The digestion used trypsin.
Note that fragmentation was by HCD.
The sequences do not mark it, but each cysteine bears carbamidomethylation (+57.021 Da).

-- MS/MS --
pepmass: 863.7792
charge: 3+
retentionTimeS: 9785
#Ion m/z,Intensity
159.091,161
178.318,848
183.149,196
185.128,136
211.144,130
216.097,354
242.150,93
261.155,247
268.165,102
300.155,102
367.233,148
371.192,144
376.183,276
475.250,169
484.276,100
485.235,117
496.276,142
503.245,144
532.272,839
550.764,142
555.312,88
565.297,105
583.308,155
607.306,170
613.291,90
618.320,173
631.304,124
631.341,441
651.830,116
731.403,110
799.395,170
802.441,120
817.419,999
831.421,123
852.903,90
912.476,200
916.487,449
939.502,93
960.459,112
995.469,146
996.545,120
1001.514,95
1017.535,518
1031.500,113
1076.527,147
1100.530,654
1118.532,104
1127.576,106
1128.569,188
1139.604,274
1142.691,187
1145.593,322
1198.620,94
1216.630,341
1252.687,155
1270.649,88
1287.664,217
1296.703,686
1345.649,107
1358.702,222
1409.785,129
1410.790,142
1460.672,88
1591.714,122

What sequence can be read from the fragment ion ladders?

The neutral mass is 2588.316 Da for the 3+ precursor at m/z 863.7792.

From a start of water plus a proton (19.018), the y ions read from the C-terminal end:
y2 261.155: +242.137 = a gap that may be E + L/I, or K + N (this step gives no order)
y3 376.183: +115.028 = D
y4 475.250: +99.067 = V
y5 532.272: +57.022 = G
y6 631.341: +99.069 = V
y7 817.419: +186.078 = W
y8 916.487: +99.068 = V
y9 1017.535: +101.048 = T
y10 1145.593: +128.058 = Q
y11 1216.630: +71.037 = A
y12 1287.664: +71.034 = A
y13 1358.702: +71.038 = A
From the final y ion to the full peptide (MH+): 1230.62 = an unassigned stretch

b series, N-terminal end first, starting from the mass of a proton (1.007):
b2 216.097: +215.090 = a gap that may be N + T, or Q + S (this step gives no order)
b ion 503.245: +287.148 = a gap that may be M + R (this step gives no order)
b ion 631.304: +128.059 = Q
b ion 831.421: +200.117 = a gap that may be L/I + S, or T + V (this step gives no order)
b ion 960.459: +129.038 = E
b ion 1031.500: +71.041 = A
b ion 1118.532: +87.032 = S

Across the two ladders, b 1118.532 to the complement of y 1358.702: 113.10 = L/I

The steps fix [215.090 Da][287.148 Da]Q[200.117 Da]EASLAAAQTVWVGVD[242.137 Da], where a mass stands for residues that they leave open. L = Leu or Ile.

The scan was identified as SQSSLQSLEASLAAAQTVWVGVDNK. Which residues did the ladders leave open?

215.090 = SQ (calculated 215.091)
287.148 = SSL (calculated 287.148)
200.117 = SL (calculated 200.116)
242.137 = NK (calculated 242.138)
Peptide mass: 2588.308 Da (calculated).

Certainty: 99%
Annotated peaks:
159.09 Imm-W
216.10 b2
242.15 internal-LQ
261.16 y2
371.19 internal-VGVD
376.18 y3
475.25 y4
485.24 b5-H2O
503.25 b5
532.27 y5
613.29 b6-H2O
631.30 b6
631.34 y6
817.42 y7
831.42 b8
916.49 y8
960.46 b9
1017.54 y9
1031.50 b10
1100.53 b11-H2O
1118.53 b11
1127.58 y10-H2O
1128.57 y10-NH3
1145.59 y10
1198.62 y11-H2O
1216.63 y11
1270.65 y12-NH3
1287.66 y12
1358.70 y13
Likely co-fragmented peptide: IALGELPTVEGVIPVVVTFHDINR (3+), giving b2 185.13, b5 484.28, y8 1001.51, y11 1296.70, y12 1409.79